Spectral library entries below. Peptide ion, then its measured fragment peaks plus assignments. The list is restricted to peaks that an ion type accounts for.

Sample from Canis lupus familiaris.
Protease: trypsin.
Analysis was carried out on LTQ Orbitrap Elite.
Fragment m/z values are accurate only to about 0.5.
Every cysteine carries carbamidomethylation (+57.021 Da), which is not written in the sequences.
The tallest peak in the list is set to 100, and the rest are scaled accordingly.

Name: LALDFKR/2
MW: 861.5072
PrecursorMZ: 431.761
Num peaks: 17
157.15 19 a2 or y1-H2O
175.19 7 y1
185.12 25 b2
298.25 4 b3
303.18 5 y2
339.76 100 y5++
375.26 60 y6++
413.28 15 b4
422.70 9 p-H2O++
450.28 25 y3
451.37 8 y3 isotope
565.28 50 y4
566.31 14 y4 isotope
678.35 74 y5
679.45 27 y5 isotope
749.52 16 y6
750.45 6 y6 isotope
Estimated probability: 99%

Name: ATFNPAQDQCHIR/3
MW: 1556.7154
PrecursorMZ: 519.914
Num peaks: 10
173.09 3 b2
434.23 8 b4
435.24 1 b4 isotope
462.78 18 y11+++
562.92 84 y9++
620.03 36 y10++
693.46 100 y11++
713.33 2 y5
714.45 1 y5 isotope
743.86 2 y12++
Estimated probability: 99%